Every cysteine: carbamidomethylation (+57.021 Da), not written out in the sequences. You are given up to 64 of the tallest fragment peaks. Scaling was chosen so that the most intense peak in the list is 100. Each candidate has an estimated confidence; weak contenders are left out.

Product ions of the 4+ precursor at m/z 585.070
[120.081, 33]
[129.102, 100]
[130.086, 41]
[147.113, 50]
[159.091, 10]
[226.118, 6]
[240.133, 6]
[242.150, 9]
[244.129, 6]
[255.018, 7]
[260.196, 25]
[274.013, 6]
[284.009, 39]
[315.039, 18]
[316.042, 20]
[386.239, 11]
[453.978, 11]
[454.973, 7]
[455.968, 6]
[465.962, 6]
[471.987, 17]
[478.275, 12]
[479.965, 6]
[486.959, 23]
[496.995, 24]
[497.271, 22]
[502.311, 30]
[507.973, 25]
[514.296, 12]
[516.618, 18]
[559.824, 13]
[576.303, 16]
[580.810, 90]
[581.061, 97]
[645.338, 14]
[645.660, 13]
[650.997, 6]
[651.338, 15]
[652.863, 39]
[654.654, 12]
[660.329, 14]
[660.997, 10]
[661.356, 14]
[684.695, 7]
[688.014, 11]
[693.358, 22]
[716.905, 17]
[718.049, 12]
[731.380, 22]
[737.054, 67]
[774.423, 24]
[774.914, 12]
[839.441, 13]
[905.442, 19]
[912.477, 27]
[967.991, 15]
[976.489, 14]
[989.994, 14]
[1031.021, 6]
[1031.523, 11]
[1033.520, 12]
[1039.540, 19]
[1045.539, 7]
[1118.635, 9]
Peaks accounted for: 120.081 imm F, 129.102 y1-H2O, 130.086 y1-NH3, 147.113 y1, 159.091 imm W, 242.150 int LQ, 244.129 int DK, 260.196 y2, 386.239 b4, 478.275 y11^3, 497.271 b5-NH3, 502.311 y8^2, 514.296 b5, 516.618 y12^3, 559.824 y9^2, 580.810 precursor-NH3^4, 581.061 precursor-NH3^4 13C, 651.338 y15^3, 652.863 y10^2, 660.329 b16^3, 661.356 b6, 693.358 b17^3, 716.905 y11^2, 718.049 y17^3, 737.054 y18^3, 774.423 y12^2, 905.442 b8, 912.477 y14^2, 967.991 y15-NH3^2, 976.489 y15^2, 989.994 b16^2, 1031.021 b17-NH3^2, 1031.523 b17-NH3^2 13C, 1033.520 b9, 1039.540 b17^2, 1118.635 y9
Likeliest peptide: KGSLQFEDKWDFMRPIVLK
How sure: 0.90
Other contenders: -
Mods: none; Theoretical neutral mass: 2336.2351 Da; Matched intensity: 72%; Backbone bonds with an ion: 13 of 18; From protein: Cullin-5 (CUL5, Q93034); Protein positions: 10-28; Neutral mass: 2336.251 Da; Stretches of unproven order: S3-L4, F12-I16

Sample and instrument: The sample was sourced from Homo sapiens. Peptide fragmentation: HCD.